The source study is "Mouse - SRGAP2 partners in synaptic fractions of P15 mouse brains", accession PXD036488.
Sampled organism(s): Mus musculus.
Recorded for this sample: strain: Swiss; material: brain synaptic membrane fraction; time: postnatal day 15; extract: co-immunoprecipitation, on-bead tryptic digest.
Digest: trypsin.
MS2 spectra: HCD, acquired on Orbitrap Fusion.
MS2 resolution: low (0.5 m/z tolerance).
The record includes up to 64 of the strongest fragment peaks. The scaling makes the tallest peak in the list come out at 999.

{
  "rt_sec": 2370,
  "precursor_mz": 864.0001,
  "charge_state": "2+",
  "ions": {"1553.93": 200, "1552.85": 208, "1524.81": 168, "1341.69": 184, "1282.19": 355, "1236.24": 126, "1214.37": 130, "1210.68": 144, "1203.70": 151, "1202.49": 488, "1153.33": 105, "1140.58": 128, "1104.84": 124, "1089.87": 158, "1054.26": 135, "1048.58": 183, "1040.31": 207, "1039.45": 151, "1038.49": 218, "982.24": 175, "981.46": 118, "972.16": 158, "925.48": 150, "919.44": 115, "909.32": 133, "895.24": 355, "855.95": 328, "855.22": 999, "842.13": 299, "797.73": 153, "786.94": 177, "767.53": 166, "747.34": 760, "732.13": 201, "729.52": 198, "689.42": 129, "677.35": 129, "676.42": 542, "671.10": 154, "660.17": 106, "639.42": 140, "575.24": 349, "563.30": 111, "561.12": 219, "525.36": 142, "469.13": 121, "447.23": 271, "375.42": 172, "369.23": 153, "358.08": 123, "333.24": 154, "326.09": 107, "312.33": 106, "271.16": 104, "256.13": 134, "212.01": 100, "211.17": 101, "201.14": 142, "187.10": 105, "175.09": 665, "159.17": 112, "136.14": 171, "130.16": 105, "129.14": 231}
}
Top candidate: AALLRNNTALQSVSLR - secure, 99%
PTMs: none; Elemental formula: C73H131N25O23; Error: +0.4 ppm; Explained intensity: 37%; Source protein: Rho guanine nucleotide exchange factor 2 (Arhgef2, Q60875); Position in protein: 96-111
Marked peaks:
175.09 → y1 +R
375.42 → y3 +SL
561.12 → y5 +SV
689.42 → y6 +Q
1202.49 → y11
256.13 → b3 +AAL
369.23 → b4 +L
525.36 → b5 +R
639.42 → b6 +N
925.48 → b9 +NTA
1038.49 → b10 +L
1552.85 → b15
271.16 → y2-NH3
358.08 → y3-NH3
1341.69 → y12-NH3
855.22 → prec-H2O++
855.95 → prec-NH3++
1039.45 → b10 isotope
1553.93 → b15 isotope